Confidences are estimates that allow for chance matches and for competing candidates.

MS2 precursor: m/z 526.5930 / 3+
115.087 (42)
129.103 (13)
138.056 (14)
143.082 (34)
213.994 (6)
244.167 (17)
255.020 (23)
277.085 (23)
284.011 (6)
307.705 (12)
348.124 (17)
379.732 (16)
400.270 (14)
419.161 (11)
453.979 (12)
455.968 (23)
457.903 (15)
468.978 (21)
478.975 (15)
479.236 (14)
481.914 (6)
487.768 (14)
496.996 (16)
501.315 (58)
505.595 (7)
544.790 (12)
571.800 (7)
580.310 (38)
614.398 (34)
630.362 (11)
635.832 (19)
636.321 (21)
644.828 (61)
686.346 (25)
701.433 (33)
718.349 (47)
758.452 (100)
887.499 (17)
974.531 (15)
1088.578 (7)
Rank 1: AAM(+15.99)EANSEGSLTRPK (99%)
Calculated monoisotopic mass: 1576.7515 Da; Source protein: Complexin-1 (CPLX1, O14810); Taxon: Homo sapiens; Measured neutral mass: 1576.757 Da; Residues the ladder does not order: P14-K15
Peak annotations:
115.087 (42) (a2)
129.103 (13) (y1-H2O)
138.056 (14) (none)
143.082 (34) (b2)
213.994 (6) (none)
244.167 (17) (y2)
255.020 (23) (none)
277.085 (23) (int M(+15.99)E)
284.011 (6) (none)
307.705 (12) (y5^2+)
348.124 (17) (int AM(+15.99)E)
379.732 (16) (y7^2+)
400.270 (14) (y3)
419.161 (11) (b4)
453.979 (12) (none)
455.968 (23) (none)
457.903 (15) (none)
468.978 (21) (none)
478.975 (15) (none)
479.236 (14) (y13^3+)
481.914 (6) (none)
487.768 (14) (y9^2+)
496.996 (16) (none)
501.315 (58) (y4)
505.595 (7) (none)
544.790 (12) (y10^2+)
571.800 (7) (y11-NH3^2+)
580.310 (38) (y11^2+)
614.398 (34) (y5)
630.362 (11) (none)
635.832 (19) (y12-H2O^2+)
636.321 (21) (y12-NH3^2+)
644.828 (61) (y12^2+)
686.346 (25) (y13-CH4SO^2+)
701.433 (33) (y6)
718.349 (47) (y13^2+)
758.452 (100) (y7)
887.499 (17) (y8)
974.531 (15) (y9)
1088.578 (7) (y10)

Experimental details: Sample organism: Homo sapiens. Note that fragmentation was by HCD.